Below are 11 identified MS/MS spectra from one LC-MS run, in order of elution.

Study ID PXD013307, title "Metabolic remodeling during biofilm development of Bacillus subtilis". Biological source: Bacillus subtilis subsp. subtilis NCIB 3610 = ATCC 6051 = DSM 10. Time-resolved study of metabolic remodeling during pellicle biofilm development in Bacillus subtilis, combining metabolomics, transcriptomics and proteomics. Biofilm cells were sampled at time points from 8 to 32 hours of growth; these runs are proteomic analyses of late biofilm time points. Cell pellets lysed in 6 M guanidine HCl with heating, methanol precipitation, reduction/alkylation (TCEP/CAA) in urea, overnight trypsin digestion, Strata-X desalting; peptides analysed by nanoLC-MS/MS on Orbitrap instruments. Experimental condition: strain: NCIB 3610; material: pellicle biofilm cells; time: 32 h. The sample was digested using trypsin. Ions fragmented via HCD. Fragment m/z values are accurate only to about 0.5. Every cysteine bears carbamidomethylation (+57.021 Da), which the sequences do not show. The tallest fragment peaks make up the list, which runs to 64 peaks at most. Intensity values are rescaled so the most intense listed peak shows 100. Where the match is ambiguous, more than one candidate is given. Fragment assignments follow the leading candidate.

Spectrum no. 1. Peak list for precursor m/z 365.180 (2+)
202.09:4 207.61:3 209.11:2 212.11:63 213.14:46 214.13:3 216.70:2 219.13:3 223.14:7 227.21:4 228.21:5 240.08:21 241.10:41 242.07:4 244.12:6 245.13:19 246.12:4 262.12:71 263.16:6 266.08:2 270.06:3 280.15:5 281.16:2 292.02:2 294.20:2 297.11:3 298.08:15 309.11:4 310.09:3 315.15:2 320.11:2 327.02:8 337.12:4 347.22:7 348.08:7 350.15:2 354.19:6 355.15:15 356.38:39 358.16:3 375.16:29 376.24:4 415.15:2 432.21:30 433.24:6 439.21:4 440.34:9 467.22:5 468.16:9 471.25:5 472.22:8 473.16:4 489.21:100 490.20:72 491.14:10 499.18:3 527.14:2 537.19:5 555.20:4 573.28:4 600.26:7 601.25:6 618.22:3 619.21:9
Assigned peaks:
241.10: b2
244.12: y2-H2O
245.13: y2-NH3 or y5²⁺
262.12: y2
270.06: a3
280.15: b3-H2O
298.08: b3
337.12: b4-H2O
355.15: b4
356.38: prec-H2O²⁺
358.16: y3-NH3
375.16: y3
376.24: y3+i
415.15: y4-NH3
432.21: y4
433.24: y4+i
468.16: b5
471.25: y5-H2O
472.22: y5-NH3
489.21: y5
537.19: b6-H2O
555.20: b6
600.26: y6-H2O
Likeliest peptide: [-17.0265]-QEGGLSR
Est. probability: 0.99
Alternative assignments: n/a
Modified residues: cyclisation to pyroglutamate on the N-terminus; Calculated mass: 728.3453 Da

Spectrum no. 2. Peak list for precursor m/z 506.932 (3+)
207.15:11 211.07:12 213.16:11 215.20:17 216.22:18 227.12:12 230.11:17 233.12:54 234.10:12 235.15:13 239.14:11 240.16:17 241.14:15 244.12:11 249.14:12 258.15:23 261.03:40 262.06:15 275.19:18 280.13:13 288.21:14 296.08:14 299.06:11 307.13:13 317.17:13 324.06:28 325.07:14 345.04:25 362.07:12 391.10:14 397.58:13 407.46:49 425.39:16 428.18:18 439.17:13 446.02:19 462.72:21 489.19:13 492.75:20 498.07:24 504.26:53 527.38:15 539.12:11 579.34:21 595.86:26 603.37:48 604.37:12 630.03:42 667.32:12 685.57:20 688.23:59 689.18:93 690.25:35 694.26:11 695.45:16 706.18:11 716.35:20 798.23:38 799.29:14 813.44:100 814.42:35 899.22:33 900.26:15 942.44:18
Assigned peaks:
233.12: a2
258.15: y2-NH3
261.03: b2
275.19: y2
362.07: b3
407.46: y7²⁺
504.26: y4
579.34: y10²⁺
603.37: y5
604.37: y5+i
630.03: y11²⁺
688.23: b6-H2O
694.26: y12²⁺
706.18: b6
716.35: y6
813.44: y7
814.42: y7+i
942.44: y8
Likeliest peptide: METSQEPLVTQKK
Est. probability: 0.99
Alternative assignments: n/a
Modified residues: none; Calculated mass: 1517.7759 Da

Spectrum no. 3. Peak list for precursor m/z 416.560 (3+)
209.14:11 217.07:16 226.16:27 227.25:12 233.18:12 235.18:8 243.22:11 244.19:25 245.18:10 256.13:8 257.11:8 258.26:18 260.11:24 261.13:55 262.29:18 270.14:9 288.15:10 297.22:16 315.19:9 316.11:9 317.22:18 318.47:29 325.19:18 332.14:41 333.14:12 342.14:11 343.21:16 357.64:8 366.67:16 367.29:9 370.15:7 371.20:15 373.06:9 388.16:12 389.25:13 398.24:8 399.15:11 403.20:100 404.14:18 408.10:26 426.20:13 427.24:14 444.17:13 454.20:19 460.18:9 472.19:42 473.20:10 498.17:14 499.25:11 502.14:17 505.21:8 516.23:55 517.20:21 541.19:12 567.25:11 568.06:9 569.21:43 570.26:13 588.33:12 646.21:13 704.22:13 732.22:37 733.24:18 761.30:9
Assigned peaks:
261.13: y2
325.19: b3-H2O
332.14: y3
343.21: b3
366.67: b6²⁺
403.20: y4
404.14: y4+i
454.20: b4-H2O
472.19: b4
473.20: b4+i
516.23: y5
517.20: y5+i
569.21: b5
570.26: b5+i
732.22: b6
733.24: b6+i
Likeliest peptide: KVDEPYLAANK
Est. probability: 0.99
Alternative assignments: n/a
Modified residues: none; Calculated mass: 1246.6558 Da

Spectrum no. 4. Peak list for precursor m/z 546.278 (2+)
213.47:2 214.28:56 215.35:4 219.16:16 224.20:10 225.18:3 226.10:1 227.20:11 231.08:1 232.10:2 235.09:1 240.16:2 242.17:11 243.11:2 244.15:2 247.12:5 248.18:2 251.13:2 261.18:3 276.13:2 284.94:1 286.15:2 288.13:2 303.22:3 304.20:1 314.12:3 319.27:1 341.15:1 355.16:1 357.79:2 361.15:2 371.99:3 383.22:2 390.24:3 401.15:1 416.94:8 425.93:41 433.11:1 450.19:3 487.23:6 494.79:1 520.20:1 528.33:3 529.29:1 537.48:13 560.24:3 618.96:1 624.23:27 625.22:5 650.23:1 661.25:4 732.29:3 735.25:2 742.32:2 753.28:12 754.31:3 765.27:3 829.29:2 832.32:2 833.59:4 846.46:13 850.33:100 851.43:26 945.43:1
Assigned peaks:
214.28: a2
224.20: b2-H2O
242.17: b2
303.22: y3
425.93: y8²⁺
537.48: prec-H2O²⁺
624.23: y6
735.25: y7-H2O
753.28: y7
754.31: y7+i
850.33: y8
851.43: y8+i
Likeliest peptide: QIPESSFAGR
Est. probability: 0.99
Alternative assignments: n/a
Modified residues: none; Calculated mass: 1090.5407 Da

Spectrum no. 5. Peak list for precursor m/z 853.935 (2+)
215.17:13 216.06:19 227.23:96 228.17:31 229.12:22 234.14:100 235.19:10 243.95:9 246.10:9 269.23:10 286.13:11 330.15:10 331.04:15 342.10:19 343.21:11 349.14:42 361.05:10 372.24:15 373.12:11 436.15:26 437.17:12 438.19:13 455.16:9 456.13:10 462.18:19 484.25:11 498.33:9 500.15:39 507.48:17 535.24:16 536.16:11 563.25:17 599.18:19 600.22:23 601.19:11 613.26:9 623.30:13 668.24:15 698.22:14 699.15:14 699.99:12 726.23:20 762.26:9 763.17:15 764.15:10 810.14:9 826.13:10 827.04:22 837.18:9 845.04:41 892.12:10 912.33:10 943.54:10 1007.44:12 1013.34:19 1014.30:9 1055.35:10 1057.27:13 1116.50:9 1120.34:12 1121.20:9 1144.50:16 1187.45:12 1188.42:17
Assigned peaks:
216.06: y2-H2O
234.14: y2
286.13: b2
349.14: y3
462.18: y4
500.15: b4
563.25: y5
613.26: b5
726.23: b6
845.04: prec-H2O²⁺
912.33: b8
1116.50: a10
1144.50: b10
Likeliest peptide: ERVDLLEGTMTIDSK
Est. probability: 0.99
Alternative assignments: n/a
Modified residues: none; Calculated mass: 1705.8557 Da

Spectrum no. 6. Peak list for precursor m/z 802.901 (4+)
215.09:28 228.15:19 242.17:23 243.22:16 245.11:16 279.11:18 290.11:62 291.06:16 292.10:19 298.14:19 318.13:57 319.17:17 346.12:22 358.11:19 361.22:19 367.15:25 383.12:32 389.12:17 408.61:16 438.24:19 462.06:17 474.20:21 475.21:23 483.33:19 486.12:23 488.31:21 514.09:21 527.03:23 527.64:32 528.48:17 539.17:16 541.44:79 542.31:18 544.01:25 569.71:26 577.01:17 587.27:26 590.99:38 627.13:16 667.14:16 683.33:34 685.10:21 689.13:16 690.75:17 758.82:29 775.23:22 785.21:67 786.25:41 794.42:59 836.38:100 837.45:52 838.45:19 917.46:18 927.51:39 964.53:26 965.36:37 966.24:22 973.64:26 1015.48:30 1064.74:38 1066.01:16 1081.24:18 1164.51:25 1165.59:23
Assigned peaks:
290.11: a2
292.10: y2-H2O
318.13: b2
367.15: y3
438.24: y4
539.17: y5
541.44: b9²⁺
590.99: b10²⁺
683.33: b5
785.21: b14²⁺
836.38: y8
837.45: y8+i
964.53: y9
965.36: y18²⁺
973.64: b17²⁺
1015.48: y19²⁺
1064.74: y20²⁺
1164.51: y11
1165.59: y11+i
Likeliest peptide: WMIHDFGGHVVSSDVYDVTVKPSITAGYK
Est. probability: 0.99
Alternative assignments: n/a
Modified residues: none; Calculated mass: 3207.5699 Da

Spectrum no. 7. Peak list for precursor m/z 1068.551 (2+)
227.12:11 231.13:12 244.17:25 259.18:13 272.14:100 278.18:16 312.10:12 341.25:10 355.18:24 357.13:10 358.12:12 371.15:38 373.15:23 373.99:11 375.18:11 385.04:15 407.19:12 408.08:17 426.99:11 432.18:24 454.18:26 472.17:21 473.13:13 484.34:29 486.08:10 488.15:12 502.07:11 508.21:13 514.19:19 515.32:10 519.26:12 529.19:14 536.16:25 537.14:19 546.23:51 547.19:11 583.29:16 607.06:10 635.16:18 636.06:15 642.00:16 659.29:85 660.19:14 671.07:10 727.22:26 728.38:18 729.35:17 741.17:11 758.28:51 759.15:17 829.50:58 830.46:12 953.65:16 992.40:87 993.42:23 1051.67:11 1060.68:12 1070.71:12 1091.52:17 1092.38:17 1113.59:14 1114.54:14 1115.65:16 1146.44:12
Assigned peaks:
278.18: b2
407.19: b3
508.21: a4
514.19: y5
536.16: b4
635.16: b5
727.22: y7
953.65: y9
1113.59: y10
Likeliest peptide: YNEEVIQFCLIGRPNVGK
Est. probability: 0.90
Alternative assignments: n/a
Modified residues: only the fixed ones; Calculated mass: 2135.0834 Da

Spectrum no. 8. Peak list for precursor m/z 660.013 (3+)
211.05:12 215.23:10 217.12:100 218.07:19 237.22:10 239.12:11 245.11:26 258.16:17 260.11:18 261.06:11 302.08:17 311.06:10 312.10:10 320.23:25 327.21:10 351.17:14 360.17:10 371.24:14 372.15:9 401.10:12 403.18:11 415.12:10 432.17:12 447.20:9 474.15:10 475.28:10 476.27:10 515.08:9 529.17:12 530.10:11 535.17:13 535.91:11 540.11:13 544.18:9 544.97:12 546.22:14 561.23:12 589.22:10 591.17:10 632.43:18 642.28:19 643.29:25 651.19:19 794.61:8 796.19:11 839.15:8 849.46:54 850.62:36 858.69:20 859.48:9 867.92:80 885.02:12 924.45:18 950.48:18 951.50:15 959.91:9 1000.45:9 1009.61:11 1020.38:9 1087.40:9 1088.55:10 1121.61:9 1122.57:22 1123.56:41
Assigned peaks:
217.12: a2
245.11: b2
302.08: b3
327.21: y5²⁺
403.18: y3
474.15: a5
540.11: y4
544.18: y9²⁺
839.15: y14²⁺
849.46: y7
850.62: y7+i
867.92: y15²⁺
924.45: y16²⁺
950.48: y8
Likeliest peptide: MLGAEIFEHTPVLHVER
Est. probability: 0.99
Alternative assignments: n/a
Modified residues: none; Calculated mass: 1977.0142 Da

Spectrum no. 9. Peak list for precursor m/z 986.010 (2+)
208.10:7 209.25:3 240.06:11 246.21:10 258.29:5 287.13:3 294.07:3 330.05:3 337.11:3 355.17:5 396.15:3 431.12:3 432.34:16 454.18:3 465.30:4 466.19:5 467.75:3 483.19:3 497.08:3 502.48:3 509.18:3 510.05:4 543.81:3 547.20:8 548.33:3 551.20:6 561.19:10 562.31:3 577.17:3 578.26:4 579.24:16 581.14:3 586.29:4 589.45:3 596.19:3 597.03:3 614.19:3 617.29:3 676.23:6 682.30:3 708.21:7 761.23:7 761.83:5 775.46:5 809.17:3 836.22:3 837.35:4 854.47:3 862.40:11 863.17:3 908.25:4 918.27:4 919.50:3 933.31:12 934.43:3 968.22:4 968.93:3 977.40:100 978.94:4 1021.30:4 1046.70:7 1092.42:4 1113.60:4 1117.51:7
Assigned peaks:
208.10: b2-H2O
246.21: y2
337.11: b3-H2O
355.17: b3
432.34: y3
465.30: b4-H2O
466.19: b4-NH3
483.19: b4
547.20: y4
548.33: y4+i
578.26: b5-H2O
579.24: b5-NH3
596.19: b5
676.23: y5
708.21: b6-NH3
775.46: y6
837.35: b7-NH3
854.47: b7
862.40: y7
933.31: y8
934.43: y8+i
977.40: prec-H2O²⁺
1117.51: y10
Likeliest peptide: QPEKLEEALASVEDWVK
Est. probability: 0.99
Alternative assignments: n/a
Modified residues: none; Calculated mass: 1969.9997 Da

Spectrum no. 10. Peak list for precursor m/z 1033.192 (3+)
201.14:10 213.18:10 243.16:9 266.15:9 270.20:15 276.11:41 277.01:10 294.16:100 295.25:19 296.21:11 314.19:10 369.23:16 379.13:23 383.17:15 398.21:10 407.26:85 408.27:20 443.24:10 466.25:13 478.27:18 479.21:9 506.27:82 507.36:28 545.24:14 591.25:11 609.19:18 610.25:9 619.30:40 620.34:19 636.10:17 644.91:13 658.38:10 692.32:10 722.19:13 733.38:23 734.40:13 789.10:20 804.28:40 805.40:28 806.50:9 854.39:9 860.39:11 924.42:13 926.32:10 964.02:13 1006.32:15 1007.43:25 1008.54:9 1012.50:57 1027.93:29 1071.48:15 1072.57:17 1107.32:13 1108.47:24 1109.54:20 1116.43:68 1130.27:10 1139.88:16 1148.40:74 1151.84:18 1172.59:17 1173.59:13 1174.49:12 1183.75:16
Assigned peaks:
266.15: a3
276.11: b3-H2O
294.16: b3
407.26: b4
408.27: b4+i
506.27: b5
507.36: b5+i
591.25: y5-H2O or a6
609.19: y5
610.25: y5+i
619.30: b6
620.34: b6+i
722.19: y6
733.38: b7
734.40: b7+i
804.28: b8
924.42: y8
926.32: b27³⁺
1071.48: y9
1072.57: b11
1172.59: y10
1173.59: y10+i
Likeliest peptide: HGVIVINAPNGNTISTAEHTFAMISSLM[+15.9949]R
Est. probability: 0.90
Alternative assignments: n/a
Modified residues: oxidation on M28; Calculated mass: 3096.5485 Da

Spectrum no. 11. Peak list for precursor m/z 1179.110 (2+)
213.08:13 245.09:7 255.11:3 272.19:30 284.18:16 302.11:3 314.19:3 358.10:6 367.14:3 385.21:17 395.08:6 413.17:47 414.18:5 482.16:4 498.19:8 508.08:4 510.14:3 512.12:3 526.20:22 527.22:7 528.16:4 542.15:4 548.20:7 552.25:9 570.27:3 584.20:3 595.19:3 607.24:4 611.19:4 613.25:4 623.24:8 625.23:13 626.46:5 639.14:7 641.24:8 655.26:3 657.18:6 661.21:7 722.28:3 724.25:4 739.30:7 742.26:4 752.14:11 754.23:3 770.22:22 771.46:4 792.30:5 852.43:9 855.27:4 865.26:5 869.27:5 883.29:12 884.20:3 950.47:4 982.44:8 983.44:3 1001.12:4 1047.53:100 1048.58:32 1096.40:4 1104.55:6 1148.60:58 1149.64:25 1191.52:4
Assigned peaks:
245.09: b2
255.11: y2-NH3
272.19: y2
358.10: b3
367.14: y3-H2O
385.21: y3
542.15: a5
548.20: y4
552.25: b5-H2O
570.27: b5
613.25: a6
623.24: b6-H2O
641.24: b6
742.26: a7
752.14: b7-H2O
770.22: b7
792.30: y6
865.26: b8-H2O
883.29: b8
884.20: b8+i
950.47: y8
982.44: b9
983.44: b9+i
1047.53: y9
1048.58: y9+i
1096.40: b10
1148.60: y10
1149.64: y10+i
1191.52: b11-H2O
Likeliest peptide: EDLPDAEIVNLTPGTMLYLPR
Est. probability: 0.99
Alternative assignments: n/a
Modified residues: none; Calculated mass: 2356.1984 Da